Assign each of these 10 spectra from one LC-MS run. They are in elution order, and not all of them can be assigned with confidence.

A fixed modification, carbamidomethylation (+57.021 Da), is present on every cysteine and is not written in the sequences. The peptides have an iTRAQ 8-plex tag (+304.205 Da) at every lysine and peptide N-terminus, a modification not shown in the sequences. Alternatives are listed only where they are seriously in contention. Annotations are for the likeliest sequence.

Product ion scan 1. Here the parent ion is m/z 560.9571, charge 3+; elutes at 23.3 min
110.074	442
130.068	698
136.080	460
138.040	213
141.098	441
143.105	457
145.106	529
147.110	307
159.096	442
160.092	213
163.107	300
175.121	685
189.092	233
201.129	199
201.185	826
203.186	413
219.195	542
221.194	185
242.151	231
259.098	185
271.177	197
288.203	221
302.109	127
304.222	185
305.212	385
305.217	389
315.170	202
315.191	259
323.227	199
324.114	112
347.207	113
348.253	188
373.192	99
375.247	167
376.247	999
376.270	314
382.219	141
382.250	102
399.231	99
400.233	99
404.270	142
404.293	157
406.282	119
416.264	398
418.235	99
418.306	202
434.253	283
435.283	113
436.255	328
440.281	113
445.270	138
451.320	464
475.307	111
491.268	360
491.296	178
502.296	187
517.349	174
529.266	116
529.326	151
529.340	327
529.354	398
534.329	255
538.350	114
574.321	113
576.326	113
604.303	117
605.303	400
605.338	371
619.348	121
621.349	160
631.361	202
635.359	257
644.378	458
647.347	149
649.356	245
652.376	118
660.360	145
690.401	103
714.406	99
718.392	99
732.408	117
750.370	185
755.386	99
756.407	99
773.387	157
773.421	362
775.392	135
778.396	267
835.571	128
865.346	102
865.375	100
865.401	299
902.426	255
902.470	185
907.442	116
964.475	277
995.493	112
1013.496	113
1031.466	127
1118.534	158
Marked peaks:
y_1 +R 175.121
y_2 +L 288.203
y_3 +Q 416.264
y_4 +I 529.340
y_5 +D 644.378
y_6 +E 773.421
y_7 +E 902.470
y_9 +SE 1118.534
b_1 +A 376.247
b_3 +WS 649.356
b_4 +E 778.396
b_5 +E 907.442
y_2-NH3 271.177
y_3-NH3 399.231
y_8-H2O 1013.496
b_3-H2O 631.361
a_1 348.253
a_2 534.329
intact tag 305.212
Candidate: AWSEEEDIQLR isolated at M+1 (almost certain)
PTMs: only the fixed ones | Molecular formula: C66[13C]7H114N19[15N]O25 | Calculated mass: 1678.8469 Da

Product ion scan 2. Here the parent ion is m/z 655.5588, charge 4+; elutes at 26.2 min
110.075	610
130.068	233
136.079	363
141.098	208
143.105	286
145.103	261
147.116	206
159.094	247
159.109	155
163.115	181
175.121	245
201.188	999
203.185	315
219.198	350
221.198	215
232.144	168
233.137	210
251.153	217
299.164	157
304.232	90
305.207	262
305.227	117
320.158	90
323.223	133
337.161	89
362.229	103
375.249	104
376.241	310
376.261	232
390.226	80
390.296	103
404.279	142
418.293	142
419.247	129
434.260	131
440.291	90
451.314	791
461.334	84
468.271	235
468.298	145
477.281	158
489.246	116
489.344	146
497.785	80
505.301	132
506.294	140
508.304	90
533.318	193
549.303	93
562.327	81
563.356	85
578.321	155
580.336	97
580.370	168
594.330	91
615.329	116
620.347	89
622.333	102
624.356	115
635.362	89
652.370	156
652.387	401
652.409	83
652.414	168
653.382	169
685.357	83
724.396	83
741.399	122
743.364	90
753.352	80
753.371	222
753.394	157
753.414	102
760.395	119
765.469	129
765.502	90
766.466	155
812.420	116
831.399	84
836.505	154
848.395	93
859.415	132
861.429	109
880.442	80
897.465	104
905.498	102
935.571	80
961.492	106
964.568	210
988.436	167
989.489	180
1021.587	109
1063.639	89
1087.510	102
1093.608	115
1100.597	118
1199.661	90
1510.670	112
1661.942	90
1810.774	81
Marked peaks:
y_1 +K 451.314
y_2 +E 580.370
b_1 +Y 468.271
b_2 +F 615.329
b_4 +ED 859.415
b_5 +E 988.436
b_6 +V 1087.510
b_10 1510.670
y_5-H2O 905.498
Y immonium 136.079
W immonium 159.094
Candidate: YFEDEVHN[Deamidated]GNWDEVEK (less likely) or YFEDEVHNGN[Deamidated]WDEVEK (less likely)

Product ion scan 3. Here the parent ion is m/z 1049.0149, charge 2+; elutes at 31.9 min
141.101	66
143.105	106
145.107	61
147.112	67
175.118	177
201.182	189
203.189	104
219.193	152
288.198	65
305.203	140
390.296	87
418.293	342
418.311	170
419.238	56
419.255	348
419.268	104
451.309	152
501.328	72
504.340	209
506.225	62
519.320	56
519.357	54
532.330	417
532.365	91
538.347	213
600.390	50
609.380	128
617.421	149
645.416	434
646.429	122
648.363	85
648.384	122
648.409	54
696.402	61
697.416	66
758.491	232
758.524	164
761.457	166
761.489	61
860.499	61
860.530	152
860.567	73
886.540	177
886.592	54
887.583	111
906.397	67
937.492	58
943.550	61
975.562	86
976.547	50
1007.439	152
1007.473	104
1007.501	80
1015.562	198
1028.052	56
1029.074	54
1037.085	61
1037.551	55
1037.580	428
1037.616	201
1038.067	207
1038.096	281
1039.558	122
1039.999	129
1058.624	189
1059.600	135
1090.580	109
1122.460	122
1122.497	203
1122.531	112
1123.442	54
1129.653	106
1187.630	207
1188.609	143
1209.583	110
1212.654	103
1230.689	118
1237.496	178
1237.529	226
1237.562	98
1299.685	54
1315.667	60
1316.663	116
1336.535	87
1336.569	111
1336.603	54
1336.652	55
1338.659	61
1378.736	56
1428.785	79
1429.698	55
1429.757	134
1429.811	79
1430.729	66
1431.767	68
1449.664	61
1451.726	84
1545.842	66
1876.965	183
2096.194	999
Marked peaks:
y_1 +R 175.118
y_4 +ESD 506.225
y_9 1007.473
y_10 +D 1122.497
y_11 +N[Deamidated] 1237.529
y_12 +V 1336.603
y_13 +L 1449.664
b_1 +I 418.293
b_3 +TE 648.384
b_4 +L 761.457
b_5 +V 860.530
b_6 +N[Deamidated] 975.562
b_7 +D 1090.580
b_2-H2O 501.328
a_1 390.296
Candidate: ITELVN[Deamidated]DTLASEESDR (almost certain)
PTMs: deamidation on N6 | Molecular formula: C80[13C]7H145N22[15N]O36 | Calculated mass: 2096.0428 Da

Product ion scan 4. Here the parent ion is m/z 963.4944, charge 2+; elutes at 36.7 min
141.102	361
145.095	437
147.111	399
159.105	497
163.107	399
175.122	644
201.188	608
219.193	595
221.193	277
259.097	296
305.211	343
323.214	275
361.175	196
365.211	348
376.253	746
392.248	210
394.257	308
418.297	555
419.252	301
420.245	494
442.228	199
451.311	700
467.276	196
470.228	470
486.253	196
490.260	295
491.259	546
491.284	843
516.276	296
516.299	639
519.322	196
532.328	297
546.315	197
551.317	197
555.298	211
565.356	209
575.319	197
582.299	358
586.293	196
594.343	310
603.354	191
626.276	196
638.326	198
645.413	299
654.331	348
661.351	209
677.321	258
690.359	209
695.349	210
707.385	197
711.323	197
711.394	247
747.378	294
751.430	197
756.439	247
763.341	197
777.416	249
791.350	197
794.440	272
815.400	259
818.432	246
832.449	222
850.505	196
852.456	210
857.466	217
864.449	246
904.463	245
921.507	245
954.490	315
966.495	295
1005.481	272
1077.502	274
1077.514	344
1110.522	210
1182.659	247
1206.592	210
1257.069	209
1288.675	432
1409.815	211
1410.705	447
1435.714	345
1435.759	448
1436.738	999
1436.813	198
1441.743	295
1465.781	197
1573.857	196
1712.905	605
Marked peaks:
y_1 +R 175.122
y_4 +NQV 516.299
y_8 1005.481
y_11 +LVA 1288.675
y_12 +F 1435.714
b_1 +A 376.253
b_2 +N[Deamidated] 491.284
b_4 +FL 751.430
b_5 +V 850.505
b_10 1410.705
precursor-H2O^2+ 954.490
Candidate: AN[Deamidated]FLVATSWDNQVR (almost certain)
PTMs: deamidation on N2 | Molecular formula: C79[13C]7H132N23[15N]O26 | Calculated mass: 1924.9950 Da

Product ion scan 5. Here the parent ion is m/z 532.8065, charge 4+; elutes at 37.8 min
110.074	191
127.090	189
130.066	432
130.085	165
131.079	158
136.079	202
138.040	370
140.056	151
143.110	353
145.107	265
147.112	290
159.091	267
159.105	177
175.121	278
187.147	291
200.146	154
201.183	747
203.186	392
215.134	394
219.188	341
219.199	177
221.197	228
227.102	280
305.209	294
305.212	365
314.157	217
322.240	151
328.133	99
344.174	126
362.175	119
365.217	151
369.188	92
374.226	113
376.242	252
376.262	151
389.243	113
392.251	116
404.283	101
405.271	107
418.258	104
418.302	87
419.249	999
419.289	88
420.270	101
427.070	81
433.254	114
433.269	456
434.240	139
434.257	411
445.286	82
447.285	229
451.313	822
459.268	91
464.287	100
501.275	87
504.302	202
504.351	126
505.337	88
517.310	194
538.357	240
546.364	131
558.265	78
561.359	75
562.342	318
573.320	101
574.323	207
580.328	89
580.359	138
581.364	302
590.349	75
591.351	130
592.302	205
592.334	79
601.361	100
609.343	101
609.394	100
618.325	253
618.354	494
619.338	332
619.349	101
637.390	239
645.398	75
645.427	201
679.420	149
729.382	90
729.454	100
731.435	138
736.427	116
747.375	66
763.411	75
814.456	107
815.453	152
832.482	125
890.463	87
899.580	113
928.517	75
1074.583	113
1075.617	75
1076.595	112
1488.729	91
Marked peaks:
y_1 +K 451.313
y_2 +E 580.359
y_3 +V 679.420
b_1 +Q 433.269
b_2 +A 504.302
b_3 +N 618.354
b_4 +I 731.435
b_5 +T 832.482
y_2-H2O 562.342
b_5-NH3 815.453
a_1 405.271
a_3 590.349
intact tag 305.212
y_2 isotope 581.364
a_3 isotope 591.351
Candidate: QANITIELFNVEK isolated at M+1 (highly likely) or QANITIELFN[Deamidated]VEK (less likely)
The 1 Da shift has two readings: isotope or deamidation.
PTMs: only the fixed ones | Molecular formula: C82[13C]14H159N23[15N]2O28 | Calculated mass: 2126.2197 Da

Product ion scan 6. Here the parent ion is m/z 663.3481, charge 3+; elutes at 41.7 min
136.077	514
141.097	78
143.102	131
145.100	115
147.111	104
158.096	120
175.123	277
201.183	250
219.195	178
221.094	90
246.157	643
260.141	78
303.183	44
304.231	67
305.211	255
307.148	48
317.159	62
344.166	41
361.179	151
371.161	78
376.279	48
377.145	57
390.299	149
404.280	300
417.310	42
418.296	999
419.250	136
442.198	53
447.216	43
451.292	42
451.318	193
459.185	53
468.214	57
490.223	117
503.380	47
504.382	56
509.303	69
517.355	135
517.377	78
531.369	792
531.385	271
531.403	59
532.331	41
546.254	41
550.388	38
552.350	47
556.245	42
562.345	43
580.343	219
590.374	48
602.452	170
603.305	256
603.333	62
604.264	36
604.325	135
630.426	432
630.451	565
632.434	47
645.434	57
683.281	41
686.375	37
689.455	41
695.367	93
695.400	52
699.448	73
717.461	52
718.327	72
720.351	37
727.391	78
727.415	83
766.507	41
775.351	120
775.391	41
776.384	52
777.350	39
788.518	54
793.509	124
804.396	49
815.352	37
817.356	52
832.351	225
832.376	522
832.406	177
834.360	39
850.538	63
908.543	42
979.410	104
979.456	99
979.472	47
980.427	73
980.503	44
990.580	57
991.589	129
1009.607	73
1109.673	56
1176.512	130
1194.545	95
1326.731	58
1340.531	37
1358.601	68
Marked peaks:
y_2 +AR 246.157
y_3 +D 361.179
y_4 +E 490.223
y_5 +L 603.305
y_6 +D 718.327
y_7 +G 775.351
y_8 +G 832.376
y_9 +F 979.456
y_12 +GGT 1194.545
b_1 +I 418.296
b_2 +L 531.385
b_3 +V 630.451
b_4 +Y 793.509
b_5 +G 850.538
y_8-NH3 815.352
y_12-H2O 1176.512
y_15-H2O^2+ 776.384
b_7-H2O 990.580
a_1 390.299
a_2 503.380
a_3 602.452
internal FGGD 377.145
Y immonium 136.077
intact tag 305.211
a_2 isotope 504.382
b_7-H2O isotope 991.589
Candidate: ILVYGGTFGGDLEDAR isolated at M+1 (more likely than not) or ILVYGASFGGDLEDAR isolated at M+1 (less likely)
More than one sequence is compatible with the scan.

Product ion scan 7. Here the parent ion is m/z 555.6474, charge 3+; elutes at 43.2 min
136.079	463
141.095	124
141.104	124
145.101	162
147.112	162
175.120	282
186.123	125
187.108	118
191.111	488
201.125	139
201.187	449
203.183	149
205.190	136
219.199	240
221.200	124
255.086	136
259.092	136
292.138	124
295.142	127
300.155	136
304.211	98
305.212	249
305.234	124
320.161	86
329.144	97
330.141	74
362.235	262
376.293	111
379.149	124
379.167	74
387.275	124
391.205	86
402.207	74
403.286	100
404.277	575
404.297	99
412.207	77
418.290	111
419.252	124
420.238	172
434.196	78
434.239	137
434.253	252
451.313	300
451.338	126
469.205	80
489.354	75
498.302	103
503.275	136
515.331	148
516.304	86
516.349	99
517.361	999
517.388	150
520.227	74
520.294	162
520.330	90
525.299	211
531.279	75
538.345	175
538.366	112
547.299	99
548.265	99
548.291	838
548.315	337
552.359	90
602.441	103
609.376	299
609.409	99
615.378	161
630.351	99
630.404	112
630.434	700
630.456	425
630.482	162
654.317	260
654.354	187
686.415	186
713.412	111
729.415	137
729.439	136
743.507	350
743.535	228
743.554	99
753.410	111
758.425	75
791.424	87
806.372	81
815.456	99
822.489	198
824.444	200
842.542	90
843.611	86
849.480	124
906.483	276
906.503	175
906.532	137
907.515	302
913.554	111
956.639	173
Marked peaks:
y_1 +R 175.120
y_3 +LV 387.275
y_4 +E 516.304
y_5 +V 615.378
y_6 +A 686.415
y_7 +Y 849.480
y_8 +G 906.503
b_1 +E 434.253
b_2 +N 548.291
b_4 +PL 758.425
b_5 +G 815.456
y_4-H2O 498.302
b_2-NH3 531.279
a_2 520.294
intact tag 305.212
y_8 isotope 907.515
Candidate: ENPLGYAVELVR isolated at M+1 (almost certain)
PTMs: only the fixed ones | Molecular formula: C68[13C]7H122N19[15N]O22 | Calculated mass: 1662.9248 Da

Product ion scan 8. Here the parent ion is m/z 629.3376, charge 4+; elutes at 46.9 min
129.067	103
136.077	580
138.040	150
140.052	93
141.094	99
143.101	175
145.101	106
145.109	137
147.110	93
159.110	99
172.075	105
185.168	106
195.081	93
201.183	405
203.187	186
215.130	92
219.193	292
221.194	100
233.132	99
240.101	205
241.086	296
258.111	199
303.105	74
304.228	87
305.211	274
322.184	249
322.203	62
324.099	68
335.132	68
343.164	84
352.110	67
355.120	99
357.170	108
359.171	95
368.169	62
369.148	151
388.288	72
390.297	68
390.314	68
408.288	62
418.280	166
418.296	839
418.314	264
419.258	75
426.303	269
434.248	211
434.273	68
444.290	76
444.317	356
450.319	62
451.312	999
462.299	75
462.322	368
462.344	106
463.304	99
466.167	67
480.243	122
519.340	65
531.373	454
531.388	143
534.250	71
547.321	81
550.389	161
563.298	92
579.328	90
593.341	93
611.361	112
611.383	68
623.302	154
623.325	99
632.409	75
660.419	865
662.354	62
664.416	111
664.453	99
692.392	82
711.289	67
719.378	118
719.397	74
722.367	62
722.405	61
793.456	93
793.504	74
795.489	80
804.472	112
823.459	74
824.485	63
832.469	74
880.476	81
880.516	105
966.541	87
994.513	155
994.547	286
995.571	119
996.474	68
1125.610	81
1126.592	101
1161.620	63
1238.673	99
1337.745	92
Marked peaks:
y_1 +K 451.312
y_2 +V 550.389
y_7 1161.620
b_1 +L 418.296
b_2 +L 531.373
b_3 +E 660.419
b_5 +YG 880.516
b_6 +N 994.547
a_1 390.297
internal YGN 335.132
Y immonium 136.077
intact tag 305.211
Candidate: LLEYGNM[Oxidation]LVQ[Ammonia-loss]EQENVK (less likely) or LLEYGNM[Oxidation]LVQEQ[Ammonia-loss]ENVK (less likely)
The fragments leave the site open.

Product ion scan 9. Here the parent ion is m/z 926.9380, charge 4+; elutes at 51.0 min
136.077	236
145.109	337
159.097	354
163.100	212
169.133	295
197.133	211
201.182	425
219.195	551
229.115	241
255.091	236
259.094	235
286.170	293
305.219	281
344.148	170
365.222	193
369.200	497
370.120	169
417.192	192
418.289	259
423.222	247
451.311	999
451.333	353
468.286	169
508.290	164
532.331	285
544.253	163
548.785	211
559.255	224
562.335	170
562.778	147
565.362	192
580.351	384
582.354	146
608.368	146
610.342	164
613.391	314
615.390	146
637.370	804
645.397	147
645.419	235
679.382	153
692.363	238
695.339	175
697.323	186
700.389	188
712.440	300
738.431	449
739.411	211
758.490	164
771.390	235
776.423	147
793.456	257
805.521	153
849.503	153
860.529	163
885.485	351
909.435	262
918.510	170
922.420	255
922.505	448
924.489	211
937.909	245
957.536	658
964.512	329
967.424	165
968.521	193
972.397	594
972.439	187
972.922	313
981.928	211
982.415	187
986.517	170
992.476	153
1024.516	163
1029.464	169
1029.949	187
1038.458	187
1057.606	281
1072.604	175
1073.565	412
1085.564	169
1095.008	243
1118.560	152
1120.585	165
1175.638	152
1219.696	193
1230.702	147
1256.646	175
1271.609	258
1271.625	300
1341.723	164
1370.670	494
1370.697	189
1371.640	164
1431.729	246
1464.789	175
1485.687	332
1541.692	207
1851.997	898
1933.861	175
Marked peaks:
y_1 +K 451.311
y_2 +E 580.351
y_3 +G 637.370
y_4 +T 738.431
y_5 +F 885.485
y_7 +ST 1073.565
b_1 +L 418.289
b_2 +F 565.362
b_3 +F 712.440
b_4 +H 849.503
b_5 +D 964.512
b_6^2+ +C 562.778
b_7 +F 1271.625
b_8 +V 1370.697
b_9 +N[Deamidated] 1485.687
b_13^2+ 937.909
y_6-H2O 968.521
b_14-H2O^2+ 972.439
b_14-NH3^2+ 972.922
b_15-NH3^2+ 1029.464
Candidate: LFFHDCFVN[Deamidated]GCDGSILLDDTSTFTGEK (highly likely)
PTMs: deamidation on N9 | Molecular formula: C150[13C]14H246N38[15N]2O53S2 | Calculated mass: 3703.7636 Da

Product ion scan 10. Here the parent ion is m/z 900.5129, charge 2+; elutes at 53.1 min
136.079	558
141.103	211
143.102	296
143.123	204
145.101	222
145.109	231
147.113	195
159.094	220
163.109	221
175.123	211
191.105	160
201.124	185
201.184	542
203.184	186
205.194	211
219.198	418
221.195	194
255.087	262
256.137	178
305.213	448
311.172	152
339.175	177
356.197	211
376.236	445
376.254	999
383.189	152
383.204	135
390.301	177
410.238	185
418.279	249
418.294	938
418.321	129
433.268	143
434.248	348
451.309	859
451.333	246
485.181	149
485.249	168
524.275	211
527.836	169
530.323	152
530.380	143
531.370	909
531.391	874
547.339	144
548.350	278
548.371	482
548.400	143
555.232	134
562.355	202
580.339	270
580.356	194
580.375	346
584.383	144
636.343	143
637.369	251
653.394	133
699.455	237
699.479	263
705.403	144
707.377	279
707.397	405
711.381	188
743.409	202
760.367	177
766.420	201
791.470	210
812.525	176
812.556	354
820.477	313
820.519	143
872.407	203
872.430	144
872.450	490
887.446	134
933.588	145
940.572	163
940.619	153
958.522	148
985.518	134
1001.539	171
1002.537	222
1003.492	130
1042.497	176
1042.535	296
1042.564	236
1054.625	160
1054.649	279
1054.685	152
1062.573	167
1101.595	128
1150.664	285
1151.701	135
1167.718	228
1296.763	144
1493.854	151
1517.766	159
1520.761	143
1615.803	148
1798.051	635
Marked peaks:
y_10 1101.595
b_1 +L 418.294
b_4 +IPA 699.479
b_5 +I 812.556
b_6 +Q 940.619
b_7 +N 1054.649
b_8 +I 1167.718
b_9 +E 1296.763
a_1 390.301
intact tag 305.213
Candidate: LIPAIQNIEIVEGS (more likely than not)

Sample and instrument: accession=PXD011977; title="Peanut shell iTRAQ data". Taxonomy: Arachis hypogaea. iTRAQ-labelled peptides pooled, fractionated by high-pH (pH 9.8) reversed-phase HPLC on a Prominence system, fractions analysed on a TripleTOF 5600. Experimental condition: run type: fraction series; material: shell; extract: high-pH reversed-phase peptide fraction; itraq channels: mixed treatment conditions. Proteins were digested with trypsin. Acquisition was done on TripleTOF 5600.